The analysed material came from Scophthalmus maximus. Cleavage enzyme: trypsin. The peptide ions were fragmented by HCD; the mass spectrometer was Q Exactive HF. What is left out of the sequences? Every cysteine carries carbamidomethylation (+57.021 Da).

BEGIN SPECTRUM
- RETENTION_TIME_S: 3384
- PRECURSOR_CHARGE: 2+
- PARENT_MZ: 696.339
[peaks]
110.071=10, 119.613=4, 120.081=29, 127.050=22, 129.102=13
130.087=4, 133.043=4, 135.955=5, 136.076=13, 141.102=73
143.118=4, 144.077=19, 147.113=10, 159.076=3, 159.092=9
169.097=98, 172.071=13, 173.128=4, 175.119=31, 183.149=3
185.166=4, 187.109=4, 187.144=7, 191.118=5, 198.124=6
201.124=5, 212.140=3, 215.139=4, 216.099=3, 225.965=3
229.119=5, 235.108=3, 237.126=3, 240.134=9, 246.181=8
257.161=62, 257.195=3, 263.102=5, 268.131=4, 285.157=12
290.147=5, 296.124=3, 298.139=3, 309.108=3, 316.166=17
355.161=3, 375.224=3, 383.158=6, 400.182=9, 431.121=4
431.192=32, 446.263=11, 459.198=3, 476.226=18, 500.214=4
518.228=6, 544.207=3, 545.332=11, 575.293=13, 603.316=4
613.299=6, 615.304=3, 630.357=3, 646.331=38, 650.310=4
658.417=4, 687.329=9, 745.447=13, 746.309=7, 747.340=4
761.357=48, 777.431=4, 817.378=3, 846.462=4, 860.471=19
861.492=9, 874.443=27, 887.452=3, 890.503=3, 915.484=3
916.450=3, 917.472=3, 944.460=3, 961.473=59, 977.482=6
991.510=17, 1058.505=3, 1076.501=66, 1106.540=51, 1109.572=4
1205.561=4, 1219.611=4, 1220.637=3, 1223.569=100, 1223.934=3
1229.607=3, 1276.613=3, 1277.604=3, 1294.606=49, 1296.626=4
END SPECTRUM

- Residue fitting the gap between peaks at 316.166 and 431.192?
  The gap is 115.026, which matches aspartate (D), residue mass 115.027.

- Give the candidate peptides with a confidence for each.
    PAFDSLDAVWDR (confidence 0.90)

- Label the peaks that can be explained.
    175.119 y1
  290.147 y2
  476.226 y3
  575.293 y4
  646.331 y5
  761.357 y6
  874.443 y7
  961.473 y8
  1076.501 y9
  1223.569 y10
  1294.606 y11
  169.097 b2
  316.166 b3
  431.192 b4
  518.228 b5
  817.378 b8
  916.450 b9
  459.198 y3-NH3
  1205.561 y10-H2O
  500.214 b5-H2O
  613.299 b6-H2O
  141.102 a2
  687.329 p-H2O++
  173.128 int. SL-CO
  201.124 int. SL
  229.119 int. LD
  235.108 int. FD-CO
  263.102 int. FD
  120.081 immonium F
  159.092 immonium W

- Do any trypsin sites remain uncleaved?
  Zero missed sites.

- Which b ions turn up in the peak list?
  b2, b3, b4, b5, b8 and b9.

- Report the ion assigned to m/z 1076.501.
  The peak at m/z 1076.501 is assigned to y9, which represents the last 9 residues (DSLDAVWDR), charge 1+.

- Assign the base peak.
  For m/z 1223.569, the assignment is y10: the last 10 residues (FDSLDAVWDR), charge 1+.